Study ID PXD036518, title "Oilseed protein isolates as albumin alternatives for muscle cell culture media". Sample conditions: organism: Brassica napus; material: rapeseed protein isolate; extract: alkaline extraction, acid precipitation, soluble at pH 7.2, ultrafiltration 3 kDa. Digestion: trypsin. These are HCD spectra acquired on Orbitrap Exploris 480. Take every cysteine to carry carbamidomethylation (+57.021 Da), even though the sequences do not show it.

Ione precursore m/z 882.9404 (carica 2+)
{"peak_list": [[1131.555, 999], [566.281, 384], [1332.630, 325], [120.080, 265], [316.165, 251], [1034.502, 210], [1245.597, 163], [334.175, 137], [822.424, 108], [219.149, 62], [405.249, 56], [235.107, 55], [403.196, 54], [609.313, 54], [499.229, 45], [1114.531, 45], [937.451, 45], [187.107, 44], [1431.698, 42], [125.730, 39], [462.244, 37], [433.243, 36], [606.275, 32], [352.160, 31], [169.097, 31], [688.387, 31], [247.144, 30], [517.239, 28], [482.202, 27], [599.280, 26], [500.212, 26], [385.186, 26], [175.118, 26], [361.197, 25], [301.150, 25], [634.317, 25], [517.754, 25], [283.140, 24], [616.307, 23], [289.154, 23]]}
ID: VSFVSNPPDNVFTWR - near certain
Chemical formula: C82H117N21O23
Precursor error: +1.8 ppm
Explained intensity: 90%
Bonds covered: 12 of 14
Stretches of unproven order: V1-S2, N10-V11
Annotated peaks: [(120.080, "Imm-F"), (169.097, "b2-H2O"), (175.118, "y1"), (187.107, "b2"), (219.149, "FV-CO internal"), (235.107, "SF internal"), (247.144, "FV internal"), (283.140, "VSN-H2O internal"), (301.150, "VSN internal"), (316.165, "b3-H2O"), (334.175, "b3"), (361.197, "y2"), (405.249, "a4"), (433.243, "b4"), (462.244, "y3"), (517.754, "y8²⁺"), (566.281, "y9²⁺"), (609.313, "y4"), (616.307, "b6-H2O"), (634.317, "b6"), (822.424, "y6"), (937.451, "y7"), (1034.502, "y8"), (1114.531, "y9-NH3"), (1131.555, "y9"), (1245.597, "y10"), (1332.630, "y11"), (1431.698, "y12")]